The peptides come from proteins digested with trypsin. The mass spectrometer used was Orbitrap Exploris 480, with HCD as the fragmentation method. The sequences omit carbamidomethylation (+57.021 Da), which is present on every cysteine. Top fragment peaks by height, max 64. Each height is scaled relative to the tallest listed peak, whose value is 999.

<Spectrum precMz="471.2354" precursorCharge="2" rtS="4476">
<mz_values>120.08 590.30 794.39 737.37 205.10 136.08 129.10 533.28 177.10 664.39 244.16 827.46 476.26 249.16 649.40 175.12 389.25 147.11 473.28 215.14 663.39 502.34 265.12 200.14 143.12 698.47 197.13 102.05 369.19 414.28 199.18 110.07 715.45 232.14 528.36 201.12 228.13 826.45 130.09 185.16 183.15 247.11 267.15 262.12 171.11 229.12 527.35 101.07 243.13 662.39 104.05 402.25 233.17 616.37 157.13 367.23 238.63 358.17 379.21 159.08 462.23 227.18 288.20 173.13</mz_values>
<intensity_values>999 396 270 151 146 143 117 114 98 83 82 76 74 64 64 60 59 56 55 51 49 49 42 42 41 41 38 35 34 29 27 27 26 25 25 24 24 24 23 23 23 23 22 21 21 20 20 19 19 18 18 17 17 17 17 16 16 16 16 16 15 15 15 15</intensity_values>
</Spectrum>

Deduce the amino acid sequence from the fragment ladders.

Neutral mass 940.456 Da (precursor m/z 471.2354, 2+).

y ladder as read from the C-terminus, with water plus a proton (19.018) as the base:
y1 175.12: +156.10 = R
y2 232.14: +57.02 = G
y3 379.21: +147.07 = F
y4 476.26: +97.05 = P
y5 533.28: +57.02 = G
y6 590.30: +57.02 = G
y7 737.37: +147.07 = F
y8 794.39: +57.02 = G
The whole peptide (MH+) lies 147.07 above the last y ion, matching F

The matched peptide reads FGFGGPFGR and has a calculated mass of 940.456 Da.

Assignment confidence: firm
Peak labels:
ion	m/z
imm(F)	120.08
y1	175.12
a2	177.10
b2	205.10
y2	232.14
y4^2	238.63
internal GFG	262.12
y5^2	267.15
y7^2	369.19
y3	379.21
precursor-18^2	462.23
y4	476.26
y5	533.28
y6	590.30
y7	737.37
y8	794.39